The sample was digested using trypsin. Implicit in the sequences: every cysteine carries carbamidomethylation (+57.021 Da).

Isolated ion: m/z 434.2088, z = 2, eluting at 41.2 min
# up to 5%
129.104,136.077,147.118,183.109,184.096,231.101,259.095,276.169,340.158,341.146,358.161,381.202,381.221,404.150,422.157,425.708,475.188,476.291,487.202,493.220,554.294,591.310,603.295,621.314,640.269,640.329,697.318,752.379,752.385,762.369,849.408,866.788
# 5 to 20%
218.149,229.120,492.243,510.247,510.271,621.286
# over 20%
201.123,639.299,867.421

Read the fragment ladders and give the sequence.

The precursor at m/z 434.2088, charge 2+, has a neutral mass of 866.403 Da.

From a start of water plus a proton (19.018), the y ions read from the C-terminal end:
y2 218.149: +199.131 = a gap consistent with A + K
y4 510.247: +292.098 = a gap consistent with E + Y
y5 639.299: +129.052 = E
y6 752.385: +113.086 = L/I
MH+ minus the last y ion: 115.03 = D

b series | from N-terminus | start H+ (1.007):
b2 229.120: +228.113 = a gap consistent with D + L/I, or E + V, or M + P
b3 358.161: +129.041 = E
b4 487.202: +129.041 = E
From the last b ion up to MH+ less water: 362.20 = a gap that this step does not resolve

Joining the ladders at b 487.202 and y 218.149: 163.07 = Y

Together the steps give DLEEY(199.131 Da), with each open stretch written as its mass. Each L may be isoleucine.

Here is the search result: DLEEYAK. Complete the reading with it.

- AK: calculated 199.132, observed 199.131
Its calculated mass is 866.402 Da, and the precursor gives 866.403.

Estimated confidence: 99%
Peak annotations: 639.299 = y5, 201.123 = a2, 510.247 = y4, 229.120 = b2, 621.286 = y5-18, 492.243 = y4-18, 218.149 = y2, 259.095 = EE internal, 487.202 = b4, 358.161 = b3, 752.385 = y6, 422.157 = EEY internal, 136.077 = imm Y, 129.104 = y1-18, 493.220 = y4-17